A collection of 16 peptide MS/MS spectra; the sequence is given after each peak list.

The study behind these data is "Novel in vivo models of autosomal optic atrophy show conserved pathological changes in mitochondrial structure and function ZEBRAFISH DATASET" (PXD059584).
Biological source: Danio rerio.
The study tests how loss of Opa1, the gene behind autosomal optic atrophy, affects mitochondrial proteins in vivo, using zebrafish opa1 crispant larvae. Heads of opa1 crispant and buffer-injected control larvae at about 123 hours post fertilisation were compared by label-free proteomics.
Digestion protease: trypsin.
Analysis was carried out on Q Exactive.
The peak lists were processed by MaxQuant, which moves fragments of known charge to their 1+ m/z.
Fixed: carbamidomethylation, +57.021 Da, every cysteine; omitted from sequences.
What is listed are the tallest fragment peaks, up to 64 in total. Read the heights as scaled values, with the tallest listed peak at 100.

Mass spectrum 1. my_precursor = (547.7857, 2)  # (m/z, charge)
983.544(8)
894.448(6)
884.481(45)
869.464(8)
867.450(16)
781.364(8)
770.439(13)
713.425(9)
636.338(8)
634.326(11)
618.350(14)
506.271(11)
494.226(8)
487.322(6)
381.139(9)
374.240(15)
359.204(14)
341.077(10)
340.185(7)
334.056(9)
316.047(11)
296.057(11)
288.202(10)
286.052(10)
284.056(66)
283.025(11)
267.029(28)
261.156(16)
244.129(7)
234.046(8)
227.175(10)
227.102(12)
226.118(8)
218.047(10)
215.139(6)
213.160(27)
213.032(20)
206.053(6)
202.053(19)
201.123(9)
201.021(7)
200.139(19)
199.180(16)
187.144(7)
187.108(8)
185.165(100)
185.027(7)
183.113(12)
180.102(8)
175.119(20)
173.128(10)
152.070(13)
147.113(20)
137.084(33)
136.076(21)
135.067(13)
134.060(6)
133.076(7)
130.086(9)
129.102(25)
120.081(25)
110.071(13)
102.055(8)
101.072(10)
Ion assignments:
ion	m/z
Q immonium	101.072
F immonium	120.081
a2	173.128
y1	175.119
b2-H2O	183.113
b2	201.123
y3	359.204
y4	506.271
y5	634.326
y6	781.364
y7	894.448
Top hit: VTLM[+15.9949]QFPSR 90%
Modified residues: oxidation on M4
Precursor error: -2.0 ppm
Backbone bonds with an ion: 6 of 8
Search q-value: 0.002
Residues whose order the peaks leave open: V1-T2, P7-S8

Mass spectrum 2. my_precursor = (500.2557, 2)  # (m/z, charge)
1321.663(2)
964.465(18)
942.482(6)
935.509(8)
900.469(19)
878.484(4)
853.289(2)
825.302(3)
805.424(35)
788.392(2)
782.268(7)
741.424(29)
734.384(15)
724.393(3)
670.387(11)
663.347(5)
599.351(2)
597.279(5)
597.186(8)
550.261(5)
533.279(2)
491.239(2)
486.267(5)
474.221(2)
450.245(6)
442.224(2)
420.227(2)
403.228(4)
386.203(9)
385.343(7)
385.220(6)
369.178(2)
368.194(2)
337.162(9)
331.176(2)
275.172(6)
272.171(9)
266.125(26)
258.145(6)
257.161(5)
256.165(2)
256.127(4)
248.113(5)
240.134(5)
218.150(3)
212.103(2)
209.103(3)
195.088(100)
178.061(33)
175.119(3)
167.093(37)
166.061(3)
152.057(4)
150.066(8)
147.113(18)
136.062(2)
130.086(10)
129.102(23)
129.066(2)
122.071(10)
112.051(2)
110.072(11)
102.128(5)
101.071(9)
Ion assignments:
ion	m/z
Q immonium	101.071
H immonium	110.072
y1-H2O	129.102
y1-NH3	130.086
y1	147.113
a2	167.093
b2	195.088
HA internal	209.103
b3-H2O	248.113
AAL internal	256.165
y2-H2O	257.161
y2-NH3	258.145
b3	266.125
y2	275.172
b4	337.162
y3-H2O	385.220
y3-NH3	386.203
y3	403.228
b5	450.245
y4-CH4SO	486.267
b6-CH4SO	533.279
y4	550.261
b6	597.279
y5-CH4SO	599.351
y5	663.347
y6-CH4SO	670.387
y6	734.384
y7-CH4SO	741.424
y7-NH3	788.392
y7	805.424
y8-CH4SO	878.484
y8	942.482
Top hit: GHAALM[+15.9949]QQK 99%
Modified residues: oxidation on M6
Precursor error: +0.1 ppm
Backbone bonds with an ion: 8 of 8
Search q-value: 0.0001
Residues whose order the peaks leave open: none

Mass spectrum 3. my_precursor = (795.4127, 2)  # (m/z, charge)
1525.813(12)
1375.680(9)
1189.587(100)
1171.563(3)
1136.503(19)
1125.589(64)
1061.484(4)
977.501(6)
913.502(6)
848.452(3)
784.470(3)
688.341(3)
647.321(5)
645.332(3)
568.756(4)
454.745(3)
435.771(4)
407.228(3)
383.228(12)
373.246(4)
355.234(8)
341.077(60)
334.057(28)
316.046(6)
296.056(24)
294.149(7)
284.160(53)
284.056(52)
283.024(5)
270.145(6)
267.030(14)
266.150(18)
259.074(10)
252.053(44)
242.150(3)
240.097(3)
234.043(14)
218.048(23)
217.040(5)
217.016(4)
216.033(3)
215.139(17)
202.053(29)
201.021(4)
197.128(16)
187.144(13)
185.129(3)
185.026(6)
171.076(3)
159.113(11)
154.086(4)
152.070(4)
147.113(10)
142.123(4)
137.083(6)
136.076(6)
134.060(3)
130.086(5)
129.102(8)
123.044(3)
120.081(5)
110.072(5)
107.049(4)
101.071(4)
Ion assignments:
ion	m/z
y1-H2O	129.102
y1-NH3	130.086
y1	147.113
a2	187.144
b2-H2O	197.128
b2	215.139
b3-H2O	284.160
y2	294.149
b4-H2O	383.228
y3	407.228
y12^2	688.341
y7	848.452
y8-CH4SO	913.502
y8	977.501
y10-CH4SO	1125.589
y10-H2O	1171.563
y10	1189.587
y12	1375.680
Top hit: LTSVPDEGREVLM[+15.9949]K 99%
Modified residues: oxidation on M13
Precursor error: -1.4 ppm
Backbone bonds with an ion: 7 of 13
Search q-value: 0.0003
Residues whose order the peaks leave open: L1-T2, S3-V4, P5-D6, G8-V11

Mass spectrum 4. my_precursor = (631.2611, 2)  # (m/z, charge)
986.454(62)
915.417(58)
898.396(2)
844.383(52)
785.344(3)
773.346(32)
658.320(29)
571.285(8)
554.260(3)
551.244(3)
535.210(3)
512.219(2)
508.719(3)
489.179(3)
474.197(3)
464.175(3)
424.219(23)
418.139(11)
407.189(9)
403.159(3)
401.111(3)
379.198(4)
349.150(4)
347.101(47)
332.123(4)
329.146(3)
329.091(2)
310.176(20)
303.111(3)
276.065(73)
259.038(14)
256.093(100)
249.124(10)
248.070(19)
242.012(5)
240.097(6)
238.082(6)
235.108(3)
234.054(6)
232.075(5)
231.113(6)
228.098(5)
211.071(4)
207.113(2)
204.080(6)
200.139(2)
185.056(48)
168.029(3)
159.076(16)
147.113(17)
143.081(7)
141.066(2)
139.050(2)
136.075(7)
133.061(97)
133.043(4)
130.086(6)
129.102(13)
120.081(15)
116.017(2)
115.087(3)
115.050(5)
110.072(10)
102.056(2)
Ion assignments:
ion	m/z
AA-CO internal	115.087
F immonium	120.081
y1-H2O	129.102
y1-NH3	130.086
C(cam) immonium	133.043
Y immonium	136.075
AA internal	143.081
y1	147.113
CA-CO internal	204.080
SF-CO internal	207.113
CA internal	232.075
SF internal	235.108
a2	248.070
b2	276.065
CAA internal	303.111
y2	310.176
b3-H2O	329.091
AAAD internal	329.146
b3	347.101
SFN internal	349.150
y3-NH3	407.189
b4	418.139
y3	424.219
DSFN internal	464.175
b5	489.179
y4-NH3	554.260
y4	571.285
y5	658.320
y6	773.346
y7	844.383
y8-NH3	898.396
y8	915.417
y9	986.454
Top hit: DCAAADSFNYK 99%
Modified residues: only the fixed ones
Precursor error: -0.4 ppm
Backbone bonds with an ion: 9 of 10
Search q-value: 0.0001
Residues whose order the peaks leave open: D1-C2

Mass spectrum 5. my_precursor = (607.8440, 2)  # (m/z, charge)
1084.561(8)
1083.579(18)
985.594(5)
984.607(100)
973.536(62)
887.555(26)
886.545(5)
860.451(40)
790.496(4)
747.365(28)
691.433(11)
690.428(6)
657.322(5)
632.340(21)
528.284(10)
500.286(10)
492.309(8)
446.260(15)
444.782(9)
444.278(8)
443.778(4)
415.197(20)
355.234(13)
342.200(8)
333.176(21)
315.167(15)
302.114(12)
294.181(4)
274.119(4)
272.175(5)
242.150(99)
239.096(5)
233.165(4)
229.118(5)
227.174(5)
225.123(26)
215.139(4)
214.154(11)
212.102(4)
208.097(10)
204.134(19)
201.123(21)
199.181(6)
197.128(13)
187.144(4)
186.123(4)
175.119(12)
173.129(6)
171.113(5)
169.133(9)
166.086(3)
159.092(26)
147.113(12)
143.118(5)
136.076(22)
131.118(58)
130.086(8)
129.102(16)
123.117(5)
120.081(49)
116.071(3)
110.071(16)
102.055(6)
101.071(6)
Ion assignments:
ion	m/z
Q immonium	101.071
E immonium	102.055
y1-H2O	129.102
y1-NH3	130.086
y1	147.113
W immonium	159.092
y2-H2O	186.123
IL-CO internal	199.181
LD-CO internal	201.123
y2	204.134
a2	214.154
b2-NH3	225.123
IL internal	227.174
LD internal	229.118
b2	242.150
DW-CO internal	274.119
DW internal	302.114
y3-H2O	315.167
y3	333.176
ILD internal	342.200
b3	355.234
LDW internal	415.197
y4	446.260
ILDW internal	528.284
y5	632.340
y6	747.365
y7	860.451
y8	973.536
y9-H2O	1083.579
y9-NH3	1084.561
Top hit: LQILDWIEGK 99%
Modified residues: none
Precursor error: +2.3 ppm
Backbone bonds with an ion: 8 of 9
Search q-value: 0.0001
Residues whose order the peaks leave open: L1-Q2

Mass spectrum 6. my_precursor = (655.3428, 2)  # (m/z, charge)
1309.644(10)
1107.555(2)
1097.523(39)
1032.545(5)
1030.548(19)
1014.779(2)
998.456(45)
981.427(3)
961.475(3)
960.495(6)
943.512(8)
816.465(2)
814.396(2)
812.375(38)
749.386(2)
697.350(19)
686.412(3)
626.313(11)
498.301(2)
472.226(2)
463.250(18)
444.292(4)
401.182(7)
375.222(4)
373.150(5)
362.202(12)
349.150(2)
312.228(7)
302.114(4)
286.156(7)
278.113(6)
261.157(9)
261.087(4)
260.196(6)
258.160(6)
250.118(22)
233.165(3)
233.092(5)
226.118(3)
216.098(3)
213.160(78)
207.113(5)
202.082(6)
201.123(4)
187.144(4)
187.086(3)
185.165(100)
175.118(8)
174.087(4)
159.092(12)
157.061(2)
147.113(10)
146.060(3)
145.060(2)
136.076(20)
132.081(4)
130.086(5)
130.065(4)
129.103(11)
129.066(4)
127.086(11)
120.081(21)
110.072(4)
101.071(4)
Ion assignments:
ion	m/z
y1-H2O	129.103
y1-NH3	130.086
Y immonium	136.076
y1	147.113
W immonium	159.092
a2	185.165
b2	213.160
TN internal	216.098
VW-CO internal	258.160
y2	261.157
VW internal	286.156
WD internal	302.114
b3	312.228
y3	362.202
WDA internal	373.150
VWD internal	401.182
y4	463.250
b4	498.301
y5	626.313
y6	697.350
y7	812.375
y8-NH3	981.427
y8	998.456
y9	1097.523
Top hit: VIVWDAYTTNK 99%
Modified residues: none
Precursor error: -0.3 ppm
Backbone bonds with an ion: 9 of 10
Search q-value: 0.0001
Residues whose order the peaks leave open: V1-I2

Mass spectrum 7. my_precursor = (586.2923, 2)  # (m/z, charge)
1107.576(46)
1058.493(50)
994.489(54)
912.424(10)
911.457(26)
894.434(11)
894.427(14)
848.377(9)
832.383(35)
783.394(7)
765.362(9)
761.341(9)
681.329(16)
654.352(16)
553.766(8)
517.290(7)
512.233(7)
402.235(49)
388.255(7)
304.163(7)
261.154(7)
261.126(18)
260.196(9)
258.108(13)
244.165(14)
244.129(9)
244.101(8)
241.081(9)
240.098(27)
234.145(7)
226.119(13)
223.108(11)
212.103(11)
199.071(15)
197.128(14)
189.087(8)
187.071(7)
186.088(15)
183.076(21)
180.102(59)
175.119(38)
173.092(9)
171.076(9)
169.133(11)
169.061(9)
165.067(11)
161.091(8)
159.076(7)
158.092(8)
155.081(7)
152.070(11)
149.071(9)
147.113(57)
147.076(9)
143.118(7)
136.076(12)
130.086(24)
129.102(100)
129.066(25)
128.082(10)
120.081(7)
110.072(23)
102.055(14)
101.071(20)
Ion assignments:
ion	m/z
Q immonium	101.071
E immonium	102.055
H immonium	110.072
y1-H2O	129.102
y1-NH3	130.086
y1	147.113
b2-CH4SO	197.128
y2	260.196
b2	261.126
y3	388.255
y5	654.352
y6	783.394
y7-NH3	894.434
y7	911.457
y8-CH4SO	994.489
y8	1058.493
Top hit: IM[+15.9949]QEHEQIK 99%
Modified residues: oxidation on M2
Precursor error: -0.2 ppm
Backbone bonds with an ion: 7 of 8
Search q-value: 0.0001
Residues whose order the peaks leave open: H5-E6

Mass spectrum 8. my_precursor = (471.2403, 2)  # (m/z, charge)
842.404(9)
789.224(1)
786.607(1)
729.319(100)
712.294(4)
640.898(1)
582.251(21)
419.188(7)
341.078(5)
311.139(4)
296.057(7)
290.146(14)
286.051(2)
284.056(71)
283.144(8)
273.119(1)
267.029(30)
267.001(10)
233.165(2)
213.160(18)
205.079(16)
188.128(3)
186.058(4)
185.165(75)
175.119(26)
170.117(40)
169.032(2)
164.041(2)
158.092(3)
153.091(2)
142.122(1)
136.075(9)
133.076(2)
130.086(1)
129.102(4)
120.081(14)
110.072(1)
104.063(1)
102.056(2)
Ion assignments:
ion	m/z
E immonium	102.056
F immonium	120.081
Y immonium	136.075
y1-NH3	158.092
y1	175.119
a2	185.165
b2	213.160
y2-NH3	273.119
FY-CO internal	283.144
y2	290.146
FY internal	311.139
y3	419.188
y4	582.251
y5-NH3	712.294
y5	729.319
y6	842.404
Top hit: VIFYEDR 99%
Modified residues: none
Precursor error: +0.7 ppm
Backbone bonds with an ion: 6 of 6
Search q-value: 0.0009
Residues whose order the peaks leave open: none

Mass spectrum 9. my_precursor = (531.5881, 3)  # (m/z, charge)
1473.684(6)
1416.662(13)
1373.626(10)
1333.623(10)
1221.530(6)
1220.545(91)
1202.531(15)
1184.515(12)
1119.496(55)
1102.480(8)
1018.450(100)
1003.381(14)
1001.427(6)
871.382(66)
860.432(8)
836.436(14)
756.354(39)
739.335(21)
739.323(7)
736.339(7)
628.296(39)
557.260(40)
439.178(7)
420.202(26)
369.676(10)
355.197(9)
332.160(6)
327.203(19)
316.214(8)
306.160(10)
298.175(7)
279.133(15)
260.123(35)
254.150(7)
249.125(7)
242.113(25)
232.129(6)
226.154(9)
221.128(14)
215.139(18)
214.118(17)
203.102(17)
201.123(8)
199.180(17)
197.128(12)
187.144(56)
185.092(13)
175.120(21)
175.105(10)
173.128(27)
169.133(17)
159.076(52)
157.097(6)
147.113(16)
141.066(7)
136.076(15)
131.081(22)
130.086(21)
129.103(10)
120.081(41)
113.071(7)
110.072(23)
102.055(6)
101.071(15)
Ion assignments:
ion	m/z
Q immonium	101.071
H immonium	110.072
F immonium	120.081
a2	131.081
b2-H2O	141.066
b2	159.076
y1	175.120
TT-H2O internal	185.092
TI-CO internal	187.144
TI-H2O internal	197.128
TT internal	203.102
TI internal	215.139
TF-CO internal	221.128
a3	232.129
b3-H2O	242.113
TF internal	249.125
b3	260.123
y4^2	279.133
y2	306.160
b4-H2O	355.197
y3	420.202
y4	557.260
y5	628.296
y6-NH3	739.335
y6	756.354
y7	871.382
y8-NH3	1001.427
y8	1018.450
y9-NH3	1102.480
y9	1119.496
y10-H2O	1202.531
y10	1220.545
y11	1333.623
y12-H2O	1416.662
y13-H2O	1473.684
Top hit: TGTITTFDQAHNMR 99%
Modified residues: none
Precursor error: +0.7 ppm
Backbone bonds with an ion: 12 of 13
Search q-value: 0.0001
Residues whose order the peaks leave open: T1-G2

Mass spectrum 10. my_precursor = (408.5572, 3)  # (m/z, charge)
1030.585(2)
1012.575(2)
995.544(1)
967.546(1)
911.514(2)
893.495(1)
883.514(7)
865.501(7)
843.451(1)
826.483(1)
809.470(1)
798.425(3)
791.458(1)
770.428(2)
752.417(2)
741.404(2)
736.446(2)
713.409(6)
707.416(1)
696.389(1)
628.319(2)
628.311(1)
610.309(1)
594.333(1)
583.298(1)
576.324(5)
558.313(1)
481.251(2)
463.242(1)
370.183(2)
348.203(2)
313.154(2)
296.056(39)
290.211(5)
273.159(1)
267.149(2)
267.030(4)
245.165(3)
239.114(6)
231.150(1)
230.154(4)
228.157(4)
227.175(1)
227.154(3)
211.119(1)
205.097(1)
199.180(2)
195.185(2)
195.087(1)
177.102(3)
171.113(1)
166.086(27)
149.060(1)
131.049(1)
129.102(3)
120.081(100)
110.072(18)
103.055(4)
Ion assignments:
ion	m/z
H immonium	110.072
F immonium	120.081
y1	166.086
LG internal	171.113
GF-CO internal	177.102
IL-CO internal	199.180
GF internal	205.097
a2	211.119
IL internal	227.175
b2	239.114
y2	313.154
b5-H2O	463.242
b5	481.251
b6-H2O	576.324
b6	594.333
b7	707.416
a9	883.514
b9-H2O	893.495
b9	911.514
Top hit: HTGGKILGFFF 99%
Modified residues: none
Precursor error: -0.1 ppm
Backbone bonds with an ion: 6 of 10
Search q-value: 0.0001
Residues whose order the peaks leave open: H1-T2, G3-K5, G8-F9

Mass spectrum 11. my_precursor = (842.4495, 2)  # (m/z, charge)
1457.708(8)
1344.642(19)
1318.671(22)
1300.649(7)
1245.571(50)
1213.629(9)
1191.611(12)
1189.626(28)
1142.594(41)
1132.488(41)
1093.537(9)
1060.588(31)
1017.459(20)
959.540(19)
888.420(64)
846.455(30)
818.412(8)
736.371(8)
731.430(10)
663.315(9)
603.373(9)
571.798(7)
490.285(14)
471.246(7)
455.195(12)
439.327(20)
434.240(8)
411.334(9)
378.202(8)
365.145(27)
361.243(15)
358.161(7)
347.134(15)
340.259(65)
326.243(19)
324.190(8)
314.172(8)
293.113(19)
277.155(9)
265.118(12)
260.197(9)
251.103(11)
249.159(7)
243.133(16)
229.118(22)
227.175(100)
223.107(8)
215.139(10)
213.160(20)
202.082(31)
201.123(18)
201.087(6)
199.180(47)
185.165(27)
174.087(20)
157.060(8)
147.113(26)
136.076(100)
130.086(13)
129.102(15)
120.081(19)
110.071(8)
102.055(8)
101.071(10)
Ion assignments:
ion	m/z
Q immonium	101.071
E immonium	102.055
y1-H2O	129.102
y1-NH3	130.086
y1	147.113
a2	199.180
b2	227.175
LLV internal	326.243
b3	340.259
IDE internal	358.161
a4	411.334
y3	434.240
b4	439.327
y5	663.315
y7	888.420
y8	1017.459
y9	1132.488
y10	1245.571
y11	1344.642
Top hit: ILLVIDEPQNDWTK 99%
Modified residues: none
Precursor error: -2.1 ppm
Backbone bonds with an ion: 9 of 13
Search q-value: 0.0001
Residues whose order the peaks leave open: P8-Q9, N10-D11, W12-T13

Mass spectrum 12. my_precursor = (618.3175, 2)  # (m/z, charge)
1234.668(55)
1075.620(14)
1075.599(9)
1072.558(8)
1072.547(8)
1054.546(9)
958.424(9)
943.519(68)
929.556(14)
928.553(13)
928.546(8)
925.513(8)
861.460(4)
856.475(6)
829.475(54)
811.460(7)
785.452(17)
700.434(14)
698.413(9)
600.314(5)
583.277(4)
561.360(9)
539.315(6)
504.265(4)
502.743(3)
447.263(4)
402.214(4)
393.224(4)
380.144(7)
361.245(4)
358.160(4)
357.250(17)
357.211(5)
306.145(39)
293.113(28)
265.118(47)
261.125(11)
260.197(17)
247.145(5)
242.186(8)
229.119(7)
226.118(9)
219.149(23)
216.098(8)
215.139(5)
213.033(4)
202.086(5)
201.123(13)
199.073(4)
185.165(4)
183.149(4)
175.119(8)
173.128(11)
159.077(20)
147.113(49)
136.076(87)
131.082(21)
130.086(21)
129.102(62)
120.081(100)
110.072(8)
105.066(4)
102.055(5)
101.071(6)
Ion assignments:
ion	m/z
E immonium	102.055
H immonium	110.072
y1-H2O	129.102
y1-NH3	130.086
Y immonium	136.076
y1	147.113
y2-H2O	242.186
y2	260.197
a2	265.118
b2	293.113
y3	361.245
b3	380.144
y7^2	393.224
y5	561.360
y6	698.413
y7	785.452
y8	856.475
y9-H2O	925.513
y9	943.519
b9-H2O	958.424
y10-H2O	1054.546
y10	1072.558
Top hit: YESASHSLTIK 99%
Modified residues: none
Precursor error: +0.9 ppm
Backbone bonds with an ion: 9 of 10
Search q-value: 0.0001
Residues whose order the peaks leave open: S7-L8

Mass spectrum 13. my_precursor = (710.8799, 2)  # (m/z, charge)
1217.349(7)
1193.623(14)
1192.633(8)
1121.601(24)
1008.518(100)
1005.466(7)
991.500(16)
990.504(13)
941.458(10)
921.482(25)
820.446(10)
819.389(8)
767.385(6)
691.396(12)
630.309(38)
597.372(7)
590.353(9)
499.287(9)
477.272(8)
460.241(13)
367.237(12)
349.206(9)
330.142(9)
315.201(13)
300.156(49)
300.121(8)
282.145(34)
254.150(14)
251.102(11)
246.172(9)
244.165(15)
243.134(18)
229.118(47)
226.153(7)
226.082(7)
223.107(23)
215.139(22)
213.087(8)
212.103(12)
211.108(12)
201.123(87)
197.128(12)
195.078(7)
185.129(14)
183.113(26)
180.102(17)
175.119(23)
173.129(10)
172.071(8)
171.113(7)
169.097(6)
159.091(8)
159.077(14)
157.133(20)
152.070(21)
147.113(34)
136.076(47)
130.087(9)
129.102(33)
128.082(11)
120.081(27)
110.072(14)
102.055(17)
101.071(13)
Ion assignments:
ion	m/z
Q immonium	101.071
a1	102.055
y1-H2O	129.102
y1-NH3	130.087
y1	147.113
AI-CO internal	157.133
VA internal	171.113
AI internal	185.129
TI-H2O internal	197.128
a2	201.123
b2-H2O	211.108
TI internal	215.139
b2	229.118
b3-H2O	282.145
b3	300.156
y3	349.206
y4-NH3	460.241
y4	477.272
y5	590.353
y6	691.396
y7	820.446
y8	921.482
y9-H2O	990.504
y9-NH3	991.500
y9	1008.518
y10	1121.601
y11	1192.633
Top hit: EVAISTETIQTTK 99%
Modified residues: none
Precursor error: -0.3 ppm
Backbone bonds with an ion: 10 of 12
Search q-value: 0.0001
Residues whose order the peaks leave open: E1-V2

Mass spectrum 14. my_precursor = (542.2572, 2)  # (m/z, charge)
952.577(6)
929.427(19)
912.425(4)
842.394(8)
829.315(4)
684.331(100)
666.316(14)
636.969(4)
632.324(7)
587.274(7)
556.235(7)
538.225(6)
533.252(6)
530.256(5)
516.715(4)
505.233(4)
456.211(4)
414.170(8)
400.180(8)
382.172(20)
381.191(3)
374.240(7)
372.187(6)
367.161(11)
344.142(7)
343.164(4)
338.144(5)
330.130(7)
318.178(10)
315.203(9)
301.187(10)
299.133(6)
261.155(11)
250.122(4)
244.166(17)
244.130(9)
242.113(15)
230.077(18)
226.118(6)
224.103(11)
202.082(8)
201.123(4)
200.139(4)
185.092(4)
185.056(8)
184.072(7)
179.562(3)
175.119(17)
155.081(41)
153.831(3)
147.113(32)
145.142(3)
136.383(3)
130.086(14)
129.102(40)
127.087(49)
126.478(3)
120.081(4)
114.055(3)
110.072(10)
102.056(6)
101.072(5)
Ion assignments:
ion	m/z
a2	127.087
y1-H2O	129.102
y1-NH3	130.086
y1	147.113
b2	155.081
PS internal	185.092
b3-H2O	224.103
b3	242.113
y2-NH3	244.130
y2	261.155
b4	299.133
y3	318.178
PGPD internal	367.161
a5	372.187
b5-H2O	382.172
b5	400.180
y10-H2O^2	456.211
y11-NH3^2	505.233
y5	530.256
precursor-H2O^2	533.252
PGPDGN internal	538.225
y6	587.274
y7-H2O	666.316
y7	684.331
y9	842.394
y10	929.427
Top hit: GPSGTPGPDGNK 99%
Modified residues: none
Precursor error: +0.5 ppm
Backbone bonds with an ion: 9 of 11
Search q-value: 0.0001
Residues whose order the peaks leave open: G1-P2, P8-D9

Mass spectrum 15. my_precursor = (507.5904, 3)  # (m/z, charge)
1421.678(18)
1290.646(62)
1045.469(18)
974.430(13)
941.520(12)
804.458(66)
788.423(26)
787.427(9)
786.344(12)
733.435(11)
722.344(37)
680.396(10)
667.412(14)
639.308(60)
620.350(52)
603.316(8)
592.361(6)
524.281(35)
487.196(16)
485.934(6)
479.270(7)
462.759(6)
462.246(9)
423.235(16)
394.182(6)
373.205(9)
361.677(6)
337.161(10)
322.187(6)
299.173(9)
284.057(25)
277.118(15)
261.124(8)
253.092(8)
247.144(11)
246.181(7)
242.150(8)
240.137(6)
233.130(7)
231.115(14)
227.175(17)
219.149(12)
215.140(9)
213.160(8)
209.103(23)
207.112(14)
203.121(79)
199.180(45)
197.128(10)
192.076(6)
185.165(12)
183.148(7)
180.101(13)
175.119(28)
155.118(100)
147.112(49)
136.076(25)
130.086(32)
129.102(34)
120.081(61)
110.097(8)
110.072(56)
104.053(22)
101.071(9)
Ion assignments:
ion	m/z
M immonium	104.053
H immonium	110.072
F immonium	120.081
y1-H2O	129.102
y1-NH3	130.086
Y immonium	136.076
y1	147.112
a2	203.121
b2	231.115
y2	246.181
INA internal	299.173
SFDH internal	487.196
y7-NH3	787.427
y7	804.458
y8	941.520
y11	1290.646
y12	1421.678
Top hit: VMSFDHPYINAVK 99%
Modified residues: none
Precursor error: +0.0 ppm
Backbone bonds with an ion: 6 of 12
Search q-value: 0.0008
Residues whose order the peaks leave open: S3-D5, P7-A11

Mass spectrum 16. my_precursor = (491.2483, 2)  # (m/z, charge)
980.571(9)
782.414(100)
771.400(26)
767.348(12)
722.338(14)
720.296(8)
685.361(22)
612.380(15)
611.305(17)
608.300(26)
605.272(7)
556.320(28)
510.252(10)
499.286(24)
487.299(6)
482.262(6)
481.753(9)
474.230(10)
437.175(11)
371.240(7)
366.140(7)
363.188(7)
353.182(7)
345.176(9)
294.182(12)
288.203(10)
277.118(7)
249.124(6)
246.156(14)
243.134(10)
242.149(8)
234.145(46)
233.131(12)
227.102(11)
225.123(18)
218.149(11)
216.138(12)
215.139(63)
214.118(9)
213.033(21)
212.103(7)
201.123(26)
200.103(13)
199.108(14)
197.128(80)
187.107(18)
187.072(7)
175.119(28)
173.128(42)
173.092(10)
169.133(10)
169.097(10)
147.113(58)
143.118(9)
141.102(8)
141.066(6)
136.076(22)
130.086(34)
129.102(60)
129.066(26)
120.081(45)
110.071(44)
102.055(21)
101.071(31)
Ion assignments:
ion	m/z
Q immonium	101.071
a1	102.055
F immonium	120.081
y1-H2O	129.102
y1-NH3	130.086
y1	147.113
a2	215.139
b2-H2O	225.123
y2	234.145
b2	243.134
y3-H2O	345.176
b3-H2O	353.182
y3	363.188
y4	510.252
y5	611.305
y6-NH3	722.338
Top hit: ELQTFESK 99%
Modified residues: none
Precursor error: +0.6 ppm
Backbone bonds with an ion: 6 of 7
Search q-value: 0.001
Residues whose order the peaks leave open: E1-L2